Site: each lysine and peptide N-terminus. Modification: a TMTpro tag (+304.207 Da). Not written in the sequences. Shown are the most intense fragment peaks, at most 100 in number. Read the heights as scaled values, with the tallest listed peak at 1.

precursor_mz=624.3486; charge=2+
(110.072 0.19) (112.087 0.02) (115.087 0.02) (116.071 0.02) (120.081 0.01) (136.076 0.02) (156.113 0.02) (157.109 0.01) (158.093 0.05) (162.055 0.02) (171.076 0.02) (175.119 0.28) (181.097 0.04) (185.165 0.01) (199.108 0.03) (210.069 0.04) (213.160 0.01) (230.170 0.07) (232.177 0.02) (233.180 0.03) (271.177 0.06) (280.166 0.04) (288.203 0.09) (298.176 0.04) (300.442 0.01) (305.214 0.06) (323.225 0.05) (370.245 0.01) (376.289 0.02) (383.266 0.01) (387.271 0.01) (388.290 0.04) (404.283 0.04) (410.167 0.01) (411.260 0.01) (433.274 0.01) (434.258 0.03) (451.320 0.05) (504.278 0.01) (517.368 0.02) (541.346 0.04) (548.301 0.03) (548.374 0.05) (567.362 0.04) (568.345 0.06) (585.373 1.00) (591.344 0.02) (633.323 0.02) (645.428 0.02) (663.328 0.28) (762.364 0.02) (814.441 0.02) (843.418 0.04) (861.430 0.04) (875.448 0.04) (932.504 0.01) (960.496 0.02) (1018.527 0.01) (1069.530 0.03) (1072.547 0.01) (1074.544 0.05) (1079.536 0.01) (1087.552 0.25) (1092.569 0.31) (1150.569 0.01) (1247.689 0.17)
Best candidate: ENDPTVLR, confident
Theoretical neutral mass: 1246.6842 Da | Mass error: -1.2 ppm | Intensity explained: 61% | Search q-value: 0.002 | Source protein: Acetyl-CoA carboxylase 2 (ACACB, O00763) | Location: 891-898 | Observed mass: 1246.683 Da | Order not fixed by the main ion series: P4-T5
What each peak is: y1 (175.119) | y2 (288.203) | y3 (387.271) | y5 (585.373) | y7 (814.441) | b1 (434.258) | b2 (548.301) | b3 (663.328) | b5 (861.430) | b6 (960.496) | y1-H2O (157.109) | y1-NH3 (158.093) | y2-NH3 (271.177) | y3-NH3 (370.245) | y5-H2O (567.362) | y5-NH3 (568.345) | b5-H2O (843.418) | a6 (932.504) | prec (1247.689) | int. PT-H2O (181.097) | int. VL-CO (185.165) | int. PT (199.108) | int. VL (213.160) | int. PTV-H2O (280.166) | int. PTV (298.176) | int. PTVL (411.260) | imm. R-NH3 (112.087) | cleaved tag (305.214)

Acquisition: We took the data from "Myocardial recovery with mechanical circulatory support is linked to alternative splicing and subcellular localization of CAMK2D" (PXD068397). organism=Homo sapiens. For digestion, trypsin was used. Recorded on Q Exactive HF-X. Fragments with a clear isotope pattern were recalculated as singly charged ions.